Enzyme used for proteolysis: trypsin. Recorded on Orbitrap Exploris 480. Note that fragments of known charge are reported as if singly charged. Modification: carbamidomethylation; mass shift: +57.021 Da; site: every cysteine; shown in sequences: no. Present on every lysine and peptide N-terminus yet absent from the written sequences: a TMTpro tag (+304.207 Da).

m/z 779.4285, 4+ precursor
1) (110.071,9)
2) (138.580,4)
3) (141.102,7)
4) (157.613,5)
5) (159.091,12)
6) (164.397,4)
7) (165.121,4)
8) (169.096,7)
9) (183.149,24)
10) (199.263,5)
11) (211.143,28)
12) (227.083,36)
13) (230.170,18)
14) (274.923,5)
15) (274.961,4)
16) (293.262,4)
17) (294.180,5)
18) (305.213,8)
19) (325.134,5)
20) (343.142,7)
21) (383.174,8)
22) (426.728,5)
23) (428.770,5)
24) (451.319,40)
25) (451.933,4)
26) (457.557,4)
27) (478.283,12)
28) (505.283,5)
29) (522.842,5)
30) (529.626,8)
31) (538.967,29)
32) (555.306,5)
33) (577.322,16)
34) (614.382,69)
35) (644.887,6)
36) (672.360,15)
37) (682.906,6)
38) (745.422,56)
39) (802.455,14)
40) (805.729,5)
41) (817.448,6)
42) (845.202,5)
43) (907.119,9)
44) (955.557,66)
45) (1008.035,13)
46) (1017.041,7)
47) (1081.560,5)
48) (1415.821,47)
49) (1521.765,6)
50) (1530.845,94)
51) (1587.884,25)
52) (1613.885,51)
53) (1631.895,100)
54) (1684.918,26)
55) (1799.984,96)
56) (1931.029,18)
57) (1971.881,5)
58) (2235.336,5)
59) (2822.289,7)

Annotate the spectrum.
* 451.319 = y1
* 614.382 = y2
* 745.422 = y3
* 955.557 = y5
* 478.283 = y5++
* 522.842 = b4++
* 1415.821 = b7
* 1530.845 = b8
* 1631.895 = b9
* 1799.984 = b11
* 1931.029 = b12
* 1613.885 = b9-H2O
* 1008.035 = b13-NH3++
* 141.102 = int. PA-CO
* 169.096 = int. PA
* 183.149 = int. PL-CO
* 211.143 = int. PL
* 110.071 = imm H
* 305.213 = tag ion

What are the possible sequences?
  KLGHNEQDTPAMTQPLMYK - 99%

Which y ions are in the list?
y1, y2, y3 and y5.

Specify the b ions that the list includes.
b4, b7, b8, b9, b11 and b12.